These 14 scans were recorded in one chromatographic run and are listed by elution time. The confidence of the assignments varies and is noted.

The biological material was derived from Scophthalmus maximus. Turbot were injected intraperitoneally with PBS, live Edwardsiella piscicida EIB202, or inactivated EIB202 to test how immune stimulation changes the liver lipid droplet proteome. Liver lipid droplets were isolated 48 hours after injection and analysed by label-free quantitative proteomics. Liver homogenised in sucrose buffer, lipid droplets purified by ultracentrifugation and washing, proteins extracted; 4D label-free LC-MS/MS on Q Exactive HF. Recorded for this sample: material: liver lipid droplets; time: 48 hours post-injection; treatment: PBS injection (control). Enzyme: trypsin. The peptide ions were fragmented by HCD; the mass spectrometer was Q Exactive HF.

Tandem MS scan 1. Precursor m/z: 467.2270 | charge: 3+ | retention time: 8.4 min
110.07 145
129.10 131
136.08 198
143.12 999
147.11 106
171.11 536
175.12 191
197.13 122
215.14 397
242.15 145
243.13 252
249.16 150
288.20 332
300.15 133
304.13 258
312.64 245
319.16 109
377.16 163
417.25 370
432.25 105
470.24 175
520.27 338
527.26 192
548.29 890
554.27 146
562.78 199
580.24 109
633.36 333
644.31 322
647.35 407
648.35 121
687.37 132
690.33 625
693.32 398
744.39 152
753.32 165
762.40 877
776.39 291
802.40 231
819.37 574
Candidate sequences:
- KN[Deamidated]HENEVMELR - 60%
- KNHEN[Deamidated]EVMELR - 35%
Peak annotations (best match):
y(1): 175.12
y(2): 288.20
y(3): 417.25
y(4): 548.29
y(5): 647.35
y(6): 776.39
b(5)++: 312.64
b(6): 753.32
b(6)++: 377.16
b(5)-NH3++: 304.13
imm. H: 110.07

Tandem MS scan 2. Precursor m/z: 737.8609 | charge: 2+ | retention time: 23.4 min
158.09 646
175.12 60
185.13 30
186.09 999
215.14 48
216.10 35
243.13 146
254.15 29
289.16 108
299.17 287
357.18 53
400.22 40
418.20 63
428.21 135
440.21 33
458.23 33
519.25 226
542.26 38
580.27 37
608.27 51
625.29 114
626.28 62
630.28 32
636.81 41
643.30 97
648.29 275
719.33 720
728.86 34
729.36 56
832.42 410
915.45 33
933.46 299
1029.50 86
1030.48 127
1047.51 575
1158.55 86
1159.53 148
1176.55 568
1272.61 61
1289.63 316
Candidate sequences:
- [Carbamidomethyl]-GALENTLAETENR - 70%
Peak annotations:
y(1): 175.12
y(2): 289.16
y(3): 418.20
y(4): 519.25
y(5): 648.29
y(6): 719.33
y(7): 832.42
y(8): 933.46
y(9): 1047.51
y(10): 1176.55
y(11): 1289.63
b(2): 186.09
b(3): 299.17
b(4): 428.21
b(5): 542.26
b(6): 643.30
y(5)-H2O: 630.28
y(8)-H2O: 915.45
y(8)-H2O++: 458.23
y(9)-H2O: 1029.50
y(9)-NH3: 1030.48
y(10)-H2O: 1158.55
y(10)-NH3: 1159.53
y(11)-NH3: 1272.61
y(11)-NH3++: 636.81
b(6)-H2O: 625.29
b(6)-NH3: 626.28
a(2): 158.09
a(4): 400.22
precursor-H2O++: 728.86
int AL: 185.13
int TL: 215.14
int NT: 216.10
int LE: 243.13
int LEN: 357.18
precursor-H2O++ iso1: 729.36

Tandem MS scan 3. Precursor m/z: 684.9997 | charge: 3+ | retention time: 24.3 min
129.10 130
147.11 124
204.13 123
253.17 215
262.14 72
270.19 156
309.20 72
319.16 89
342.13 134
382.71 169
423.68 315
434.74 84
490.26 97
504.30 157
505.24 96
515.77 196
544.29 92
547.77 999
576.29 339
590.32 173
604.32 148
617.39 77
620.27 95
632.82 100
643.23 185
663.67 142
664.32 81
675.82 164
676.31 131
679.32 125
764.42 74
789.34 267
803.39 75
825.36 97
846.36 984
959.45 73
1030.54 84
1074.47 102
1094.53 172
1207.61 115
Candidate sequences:
- LRPHLM[Oxidation]SQDIPEDWD[Carbamidomethyl]K - 50%
- LRPHLM[Oxidation]SQDIPED[Carbamidomethyl]WDK - 20%
Peak annotations (best match):
y(1): 147.11
y(2): 319.16
y(3): 505.24
y(4): 620.27
y(6): 846.36
y(6)++: 423.68
y(7): 959.45
y(8): 1074.47
b(2): 270.19
b(4): 504.30
b(5): 617.39
b(5)++: 309.20
b(6): 764.42
b(6)++: 382.71
b(8)++: 490.26
b(9): 1094.53
b(9)++: 547.77
b(10): 1207.61
b(10)++: 604.32
y(1)-H2O: 129.10
b(2)-NH3: 253.17
b(9)-CH4SO: 1030.54
precursor-CH4SO+++: 663.67
precursor-NH3+++: 679.32
int PED: 342.13

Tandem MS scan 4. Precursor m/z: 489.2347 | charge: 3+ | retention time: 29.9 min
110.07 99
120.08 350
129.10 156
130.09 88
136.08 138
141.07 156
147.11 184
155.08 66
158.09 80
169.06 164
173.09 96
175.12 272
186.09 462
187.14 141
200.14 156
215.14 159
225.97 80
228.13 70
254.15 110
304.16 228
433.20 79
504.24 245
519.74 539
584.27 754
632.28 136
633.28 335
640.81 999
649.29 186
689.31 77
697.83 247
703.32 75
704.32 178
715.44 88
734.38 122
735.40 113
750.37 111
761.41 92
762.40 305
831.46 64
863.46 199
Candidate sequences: none found

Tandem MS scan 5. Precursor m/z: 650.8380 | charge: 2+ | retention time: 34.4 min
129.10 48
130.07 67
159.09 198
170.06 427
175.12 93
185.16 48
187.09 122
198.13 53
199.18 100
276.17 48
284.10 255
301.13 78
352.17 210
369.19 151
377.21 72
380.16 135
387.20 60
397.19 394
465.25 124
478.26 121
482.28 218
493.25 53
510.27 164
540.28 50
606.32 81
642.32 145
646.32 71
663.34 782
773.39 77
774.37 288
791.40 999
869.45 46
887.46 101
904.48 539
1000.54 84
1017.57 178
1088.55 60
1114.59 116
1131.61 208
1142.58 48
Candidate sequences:
- WN[Ammonia-loss]LLQGQTTTR - 60%
Peak annotations:
y(1): 175.12
y(2): 276.17
y(3): 377.21
y(4): 478.26
y(5): 606.32
y(6): 663.34
y(7): 791.40
y(8): 904.48
y(9): 1017.57
y(10): 1114.59
b(2): 284.10
b(3): 397.19
b(4): 510.27
y(6)-NH3: 646.32
y(7)-H2O: 773.39
y(7)-NH3: 774.37
y(7)-H2O++: 387.20
y(8)-NH3: 887.46
y(9)-NH3: 1000.54
b(3)-NH3: 380.16
b(4)-NH3: 493.25
a(3): 369.19
a(4): 482.28
precursor-NH3++: 642.32
imm. W: 159.09

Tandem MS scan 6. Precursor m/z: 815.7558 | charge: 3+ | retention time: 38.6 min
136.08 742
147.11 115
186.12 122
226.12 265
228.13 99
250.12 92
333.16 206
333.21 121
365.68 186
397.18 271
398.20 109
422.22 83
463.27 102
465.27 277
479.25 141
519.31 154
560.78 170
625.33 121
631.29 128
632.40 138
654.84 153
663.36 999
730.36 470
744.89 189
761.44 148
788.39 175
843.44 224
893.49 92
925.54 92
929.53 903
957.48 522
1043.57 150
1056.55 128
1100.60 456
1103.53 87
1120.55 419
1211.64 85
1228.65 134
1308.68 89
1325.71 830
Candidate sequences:
- [Carbamidomethyl]-KM[Oxidation]PSNVINYPQGNPAELSVSVK - 85%
Peak annotations:
y(1): 147.11
y(3): 333.21
y(5): 519.31
y(6): 632.40
y(7): 761.44
y(9): 929.53
y(9)++: 465.27
y(10): 1043.57
y(11): 1100.60
y(12): 1228.65
y(13): 1325.71
y(13)++: 663.36
y(14)++: 744.89
b(1): 186.12
b(2): 333.16
b(5): 631.29
b(6): 730.36
b(6)++: 365.68
b(7): 843.44
b(7)++: 422.22
b(8): 957.48
b(8)++: 479.25
b(9): 1120.55
b(9)++: 560.78
y(12)-NH3: 1211.64
y(13)-NH3: 1308.68
y(13)-NH3++: 654.84
b(4)-H2O++: 250.12
b(8)-CH4SO: 893.49
b(9)-CH4SO: 1056.55
b(9)-NH3: 1103.53
int PQ: 226.12
int IN: 228.13
int PQGN: 397.18
int PSNVIN: 625.33
imm. Y: 136.08

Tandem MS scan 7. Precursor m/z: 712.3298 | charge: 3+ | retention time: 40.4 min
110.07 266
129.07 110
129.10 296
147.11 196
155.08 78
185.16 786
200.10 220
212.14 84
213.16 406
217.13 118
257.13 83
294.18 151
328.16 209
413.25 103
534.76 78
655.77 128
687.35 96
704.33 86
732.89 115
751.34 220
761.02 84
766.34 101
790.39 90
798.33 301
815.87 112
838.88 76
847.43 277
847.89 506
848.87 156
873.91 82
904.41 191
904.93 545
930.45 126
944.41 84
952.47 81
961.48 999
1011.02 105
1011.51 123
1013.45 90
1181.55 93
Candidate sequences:
- AGAQIVGIN[Deamidated]C[Carbamidomethyl]HFDPM[Oxidation]TC[Carbamidomethyl]VK - 95%
Peak annotations:
y(1): 147.11
y(6): 751.34
y(8): 1013.45
y(10)++: 655.77
y(13)++: 798.33
y(14)++: 847.89
y(15)++: 904.41
b(2): 129.07
b(3): 200.10
b(4): 328.16
y(1)-H2O: 129.10
y(6)-CH4SO: 687.35
y(13)-CH4SO++: 766.34
y(14)-CH4SO++: 815.87
y(14)-H2O++: 838.88
int GAQ: 257.13
imm. H: 110.07

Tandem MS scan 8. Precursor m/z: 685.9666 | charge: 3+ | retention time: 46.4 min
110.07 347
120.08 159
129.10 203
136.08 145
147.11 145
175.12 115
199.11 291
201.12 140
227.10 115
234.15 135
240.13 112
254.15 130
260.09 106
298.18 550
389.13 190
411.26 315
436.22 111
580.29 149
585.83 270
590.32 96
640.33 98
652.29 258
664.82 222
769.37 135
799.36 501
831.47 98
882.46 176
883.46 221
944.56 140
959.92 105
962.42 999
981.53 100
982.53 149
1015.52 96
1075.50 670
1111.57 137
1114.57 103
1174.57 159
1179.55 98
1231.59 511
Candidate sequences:
- HGDVWQTVC[Carbamidomethyl]DSDWTLSK + a sodium ion in place of a proton (+21.982 Da) (site open) - 30%
Peak annotations:
y(1): 147.11
y(2): 234.15
y(16)++: 959.92
y(1)-H2O: 129.10
imm. H: 110.07

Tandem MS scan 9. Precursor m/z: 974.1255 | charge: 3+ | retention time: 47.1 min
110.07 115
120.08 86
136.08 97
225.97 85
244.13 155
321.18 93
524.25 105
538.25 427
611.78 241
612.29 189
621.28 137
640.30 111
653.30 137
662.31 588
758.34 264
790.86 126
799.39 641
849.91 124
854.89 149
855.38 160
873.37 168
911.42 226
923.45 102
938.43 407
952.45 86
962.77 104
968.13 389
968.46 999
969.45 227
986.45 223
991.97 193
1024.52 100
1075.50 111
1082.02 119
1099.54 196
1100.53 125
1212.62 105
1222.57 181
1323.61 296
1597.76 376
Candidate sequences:
- RFEAVYGN[Deamidated]HFTPC[Carbamidomethyl]QLLLDHANDSSK - 90%
Peak annotations:
y(3): 321.18
y(6): 621.28
y(7): 758.34
y(8): 873.37
y(9): 986.45
y(10): 1099.54
y(11): 1212.62
y(14): 1597.76
y(14)++: 799.39
y(15)++: 849.91
y(16)++: 923.45
y(17)++: 991.97
b(8): 938.43
b(9): 1075.50
b(9)++: 538.25
b(10): 1222.57
b(10)++: 611.78
b(11): 1323.61
b(11)++: 662.31
b(13)++: 790.86
b(14)++: 854.89
b(15)++: 911.42
b(17)++: 1024.52
b(18)++: 1082.02
y(9)-NH3: 969.45
b(11)-H2O++: 653.30
precursor-H2O+++: 968.13
precursor-NH3+++: 968.46
imm. H: 110.07
imm. F: 120.08
imm. Y: 136.08

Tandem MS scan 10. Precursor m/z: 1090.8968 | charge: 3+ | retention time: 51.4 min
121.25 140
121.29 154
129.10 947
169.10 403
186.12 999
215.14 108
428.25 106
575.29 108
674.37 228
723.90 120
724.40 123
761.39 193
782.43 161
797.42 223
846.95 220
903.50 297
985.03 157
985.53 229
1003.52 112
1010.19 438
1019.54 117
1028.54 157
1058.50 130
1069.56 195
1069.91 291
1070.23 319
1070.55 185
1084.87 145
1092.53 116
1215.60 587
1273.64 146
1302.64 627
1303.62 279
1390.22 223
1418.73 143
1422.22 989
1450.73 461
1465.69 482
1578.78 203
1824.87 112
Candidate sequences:
- [Carbamidomethyl]-LEKPSISLTSPHVM[Oxidation]VIYSPDEISVTQGNR - 20%
- LEK[Carbamidomethyl]PSISLTSPHVM[Oxidation]VIYSPDEISVTQGNR - 10%
- LE[Carbamidomethyl]KPSISLTSPHVM[Oxidation]VIYSPDEISVTQGNR - 10%
Peak annotations (best match):
y(5): 575.29
y(6): 674.37
y(7): 761.39
y(9): 1003.52
y(11): 1215.60
y(12): 1302.64
y(13): 1465.69
y(14): 1578.78
y(16): 1824.87
y(23)++: 1273.64
y(26)++: 1422.22
b(3): 428.25
b(13)++: 723.90
b(14)++: 797.42
b(15)++: 846.95
b(16)++: 903.50
b(17)++: 985.03
b(18)++: 1028.54
b(18)-H2O++: 1019.54
b(25)-H2O++: 1390.22
precursor-CH4SO+++: 1069.56
precursor-H2O+++: 1084.87
int LT: 215.14
b(13)++ iso1: 724.40
b(17)++ iso1: 985.53

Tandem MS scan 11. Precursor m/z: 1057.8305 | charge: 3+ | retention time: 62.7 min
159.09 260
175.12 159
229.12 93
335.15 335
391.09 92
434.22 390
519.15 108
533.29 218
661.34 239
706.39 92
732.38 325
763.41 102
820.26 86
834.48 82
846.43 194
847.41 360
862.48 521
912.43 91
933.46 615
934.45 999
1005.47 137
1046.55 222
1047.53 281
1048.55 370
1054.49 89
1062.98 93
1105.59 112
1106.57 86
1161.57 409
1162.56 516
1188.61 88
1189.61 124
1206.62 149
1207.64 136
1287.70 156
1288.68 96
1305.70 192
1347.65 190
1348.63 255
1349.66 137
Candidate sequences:
- VELLHNGVWGTVC[Carbamidomethyl]DDQWDISNAQVVC[Carbamidomethyl]R at M+1 - 85%
Peak annotations:
y(1): 175.12
y(2): 335.15
y(3): 434.22
y(4): 533.29
y(5): 661.34
y(6): 732.38
y(7): 846.43
y(8): 933.46
y(9): 1046.55
y(10): 1161.57
y(11): 1347.65
b(2): 229.12
b(6): 706.39
b(7): 763.41
b(8): 862.48
b(9): 1048.55
b(10): 1105.59
b(11): 1206.62
b(12): 1305.70
b(16)++: 912.43
b(17)++: 1005.47
b(18)++: 1062.98
b(11)-H2O: 1188.61
b(11)-NH3: 1189.61
b(12)-H2O: 1287.70
b(12)-NH3: 1288.68
a(8): 834.48
int C[Carbamidomethyl]DD: 391.09
int C[Carbamidomethyl]DDQ: 519.15
imm. W: 159.09

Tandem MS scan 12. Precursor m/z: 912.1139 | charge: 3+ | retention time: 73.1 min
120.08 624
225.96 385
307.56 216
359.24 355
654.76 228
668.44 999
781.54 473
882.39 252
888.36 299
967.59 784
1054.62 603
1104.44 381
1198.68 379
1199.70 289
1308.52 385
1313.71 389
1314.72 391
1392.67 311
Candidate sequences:
- NMFSH[Carbamidomethyl]DVSEFGLDGSSGELPLVAIR - 20%
- [Carbamidomethyl]-NMFSHDVSEFGLDGSSGELPLVAIR - 5%
Peak annotations (best match):
y(3): 359.24
y(6): 668.44
y(7): 781.54
y(9): 967.59
y(10): 1054.62
y(12): 1198.68
y(13): 1313.71
b(7): 888.36
b(9): 1104.44
b(11): 1308.52
b(11)++: 654.76
imm. F: 120.08
y(13) iso1: 1314.72

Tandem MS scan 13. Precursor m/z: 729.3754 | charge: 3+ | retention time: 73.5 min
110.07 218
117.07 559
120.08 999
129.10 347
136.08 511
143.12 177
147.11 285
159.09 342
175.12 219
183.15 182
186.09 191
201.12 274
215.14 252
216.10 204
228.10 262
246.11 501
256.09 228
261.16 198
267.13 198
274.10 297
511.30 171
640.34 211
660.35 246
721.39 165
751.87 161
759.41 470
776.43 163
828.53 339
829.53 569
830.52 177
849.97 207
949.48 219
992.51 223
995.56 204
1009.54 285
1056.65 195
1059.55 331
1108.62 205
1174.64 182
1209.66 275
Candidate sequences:
- [Carbamidomethyl]-SENTFLDLTVQQIEHLNK - 35%
Peak annotations:
y(1): 147.11
y(2): 261.16
y(4): 511.30
y(5): 640.34
y(8): 1009.54
y(9): 1108.62
y(10): 1209.66
b(2): 274.10
y(1)-H2O: 129.10
y(8)-NH3: 992.51
b(2)-H2O: 256.09
a(1): 117.07
a(2): 246.11
int TV: 201.12
int LT: 215.14
int NT: 216.10
imm. H: 110.07
imm. F: 120.08

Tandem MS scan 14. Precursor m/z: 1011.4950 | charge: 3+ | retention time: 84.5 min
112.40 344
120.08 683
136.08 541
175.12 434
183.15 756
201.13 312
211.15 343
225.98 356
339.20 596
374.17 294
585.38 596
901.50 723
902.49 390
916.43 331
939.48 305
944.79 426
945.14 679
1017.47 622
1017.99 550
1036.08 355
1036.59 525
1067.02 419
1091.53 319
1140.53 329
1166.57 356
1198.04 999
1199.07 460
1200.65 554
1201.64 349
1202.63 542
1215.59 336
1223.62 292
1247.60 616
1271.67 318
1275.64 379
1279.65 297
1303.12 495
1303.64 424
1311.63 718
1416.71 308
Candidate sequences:
- LSPIQVDFVSYM[Oxidation]DDLAGEIGC[Carbamidomethyl]VPSLLR with a sodium ion in place of a proton (+21.982 Da); the site is not settled - 40%
Peak annotations:
y(1): 175.12
y(5): 585.38
y(8): 901.50
y(11): 1200.65
y(12): 1271.67
y(18)++: 1017.47
y(19)++: 1067.02
y(20)++: 1140.53
y(21)++: 1198.04
y(22)++: 1247.60
y(23)++: 1311.63
y(25)++: 1416.71
b(2): 201.13
y(22)-CH4SO++: 1215.59
y(23)-NH3++: 1303.12
int PI-CO: 183.15
int PI: 211.15
int PIQ: 339.20
imm. F: 120.08
imm. Y: 136.08